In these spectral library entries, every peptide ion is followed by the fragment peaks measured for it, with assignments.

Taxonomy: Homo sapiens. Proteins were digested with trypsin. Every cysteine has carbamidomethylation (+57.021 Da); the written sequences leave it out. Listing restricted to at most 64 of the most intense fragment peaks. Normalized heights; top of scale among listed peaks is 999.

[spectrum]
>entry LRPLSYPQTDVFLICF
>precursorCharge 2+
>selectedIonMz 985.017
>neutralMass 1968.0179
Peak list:
1171.610;999 <b10>,
1270.679;713 <b11>,
326.117;677 <y2>,
1530.830;587 <b13>,
1615.920;531 <a14>,
1417.748;487 <b12>,
1643.913;451 <b14>,
730.426;285 <b6>,
120.081;274 <immonium F>,
1502.835;193 <a13>,
133.043;182 <immonium C(cam)>,
274.122;160 <internal IC>,
308.107;157 <y2-H2O>,
309.088;130,
442.193;118 <internal PQTD>,
1242.687;113 <a11>,
709.385;102 <b12^2+>,
270.193;100 <b2>,
1532.818;100,
709.878;97,
253.167;96 <b2-NH3>,
1153.598;94 <b10-H2O>,
702.430;85 <a6>,
1645.903;84,
1389.768;72,
1390.751;68,
226.119;67 <internal PQ>,
955.528;61 <b8>,
439.202;60 <y3>,
627.339;59,
264.069;52,
280.112;52,
136.076;51 <immonium Y>,
261.161;50 <internal FL>,
131.118;50,
801.416;47,
263.086;45,
199.181;43,
902.434;42,
246.128;38 <internal IC-CO>,
166.087;37 <y1>,
1272.688;37,
183.150;34,
129.102;34,
757.417;33,
626.841;32 <b11-H2O^2+>,
956.544;31,
480.332;29 <b4>,
567.358;28 <b5>,
576.293;28,
201.123;26 <internal LS>,
1242.675;26,
660.335;26,
228.134;26,
710.371;25,
1373.732;25,
695.386;25,
1040.556;25,
233.166;25 <internal FL-CO>,
974.487;25,
751.919;24,
756.923;24 <b13-H2O^2+>,
691.361;23,
1058.550;23
Probability: 99%

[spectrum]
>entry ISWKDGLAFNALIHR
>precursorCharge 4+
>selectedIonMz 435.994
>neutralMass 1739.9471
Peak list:
313.357;999,
120.081;269 <immonium F>,
425.263;158 <y3>,
334.672;116,
723.422;114 <y6>,
312.177;104 <y2>,
418.258;101,
129.102;99,
175.119;93 <y1>,
538.349;92 <y4>,
609.384;71 <y5>,
246.127;62,
870.490;61 <y7>,
173.019;47,
687.345;46 <b6>,
382.300;46,
209.832;46,
154.175;44,
284.075;43,
589.698;42,
557.664;41
Probability: 99%

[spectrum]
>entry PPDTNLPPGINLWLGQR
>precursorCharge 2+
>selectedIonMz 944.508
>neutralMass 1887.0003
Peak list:
1888.006;999 <precursor>,
1250.700;840 <y11>,
610.319;210 <a6>,
638.315;188 <b6>,
1233.649;180,
1153.651;138 <y10>,
120.081;105,
136.076;75,
525.229;73 <b5>,
932.472;70,
175.119;65 <y1>,
1132.595;63,
1346.732;62,
1870.980;53,
129.102;48,
732.402;37,
1363.773;37 <y12>,
1578.875;35 <y14>,
543.251;35,
1693.917;34 <y15>,
357.175;34,
310.139;33 <b3>,
171.076;32,
541.258;31 <internal PDTNL>,
159.092;31 <immonium W>,
215.138;30,
1234.632;30,
861.445;29,
513.269;29,
515.267;29,
1477.803;27 <y13>,
1364.813;26,
201.124;25,
508.208;23 <b5-NH3>,
243.134;23,
147.112;22,
273.136;20,
259.092;20,
229.119;20,
896.484;20,
887.457;20 <y16-NH3^2+>,
428.177;20 <internal PDTN>,
843.434;20,
1045.550;19,
775.395;19,
411.194;19 <b4>,
1002.489;19,
242.148;18,
844.413;18,
710.364;18,
1192.543;18,
197.130;18,
974.536;17,
1232.700;17,
272.173;17,
772.446;17 <y6>,
1056.571;17,
592.319;17,
1216.608;17,
143.119;17,
935.507;16 <precursor-H2O^2+>,
648.322;16,
683.349;16,
167.082;16
Probability: 99%

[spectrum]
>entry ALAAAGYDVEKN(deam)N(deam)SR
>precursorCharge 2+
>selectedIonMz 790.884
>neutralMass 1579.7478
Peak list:
262.151;999 <y2>,
1183.524;913 <y10>,
373.208;753,
617.251;634,
1254.553;633 <y11>,
882.399;609,
1325.594;475 <y12>,
1819.833;438,
256.165;437 <b3>,
1396.632;428 <y13>,
377.177;403 <y3>,
714.303;402,
1384.644;392,
185.129;377 <b2>,
169.133;363,
1068.501;317,
953.432;304,
909.926;275,
157.134;261 <a2>,
883.386;238,
147.113;222,
1139.549;221,
1319.607;214 <b13>,
284.158;211,
1446.647;205,
227.102;201,
327.202;179 <b4>,
492.192;177,
442.227;166,
981.466;159,
511.729;158,
424.219;154,
406.194;154,
477.226;153,
488.210;152,
129.102;151,
1347.584;148,
197.128;147,
861.396;146,
963.445;145 <y8>,
719.342;142,
1126.495;140 <y9>,
228.099;133,
749.342;129 <y6>,
175.118;128 <y1>,
620.297;125 <y5>,
1022.439;124,
648.303;123,
159.076;123,
441.700;122,
781.860;117,
1418.637;110,
848.416;109 <y7>,
1624.743;106,
541.297;105,
523.289;99,
1140.536;98,
258.144;93,
547.748;93,
741.382;90,
1419.661;90,
136.075;89 <immonium Y>,
1210.576;87,
582.277;86
Probability: 98%